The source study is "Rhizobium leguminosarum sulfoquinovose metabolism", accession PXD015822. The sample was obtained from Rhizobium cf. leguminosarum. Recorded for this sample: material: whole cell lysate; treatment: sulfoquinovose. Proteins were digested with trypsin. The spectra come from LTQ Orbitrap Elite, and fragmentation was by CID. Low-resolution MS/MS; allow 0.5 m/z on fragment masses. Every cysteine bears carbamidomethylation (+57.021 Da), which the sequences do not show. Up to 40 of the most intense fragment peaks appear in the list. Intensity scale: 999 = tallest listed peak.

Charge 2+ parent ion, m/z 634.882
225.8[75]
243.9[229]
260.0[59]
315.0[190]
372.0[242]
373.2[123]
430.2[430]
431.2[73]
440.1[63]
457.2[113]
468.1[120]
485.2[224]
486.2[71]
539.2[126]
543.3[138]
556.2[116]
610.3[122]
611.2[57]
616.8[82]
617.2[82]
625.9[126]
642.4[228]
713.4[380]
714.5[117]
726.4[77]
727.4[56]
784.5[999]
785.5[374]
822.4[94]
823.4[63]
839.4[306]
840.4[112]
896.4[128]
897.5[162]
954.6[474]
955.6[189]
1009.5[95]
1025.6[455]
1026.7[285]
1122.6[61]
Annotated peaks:
  260.0 y2
  373.2 y3
  430.2 y4
  543.3 y5
  642.4 y6
  713.4 y7
  784.5 y8
  897.5 y9
  954.6 y10
  1025.6 y11
  315.0 b3
  372.0 b4
  485.2 b5
  556.2 b6
  726.4 b8
  839.4 b9
  896.4 b10
  1009.5 b11
  1122.6 b12
  468.1 b5-NH3
  539.2 b6-NH3
  610.3 b7-NH3
  822.4 b9-NH3
  457.2 a5
  625.9 prec-H2O++
  431.2 y4 iso1
  486.2 b5 iso1
  611.2 b7-NH3 iso1
  714.5 y7 iso1
  785.5 y8 iso1
  823.4 b9-NH3 iso1
  840.4 b9 iso1
  955.6 y10 iso1
  1026.7 y11 iso1
Leading candidate: NEAGIAAVLGILK
Confidence in the match: confident, 99%
Explained intensity: 92%
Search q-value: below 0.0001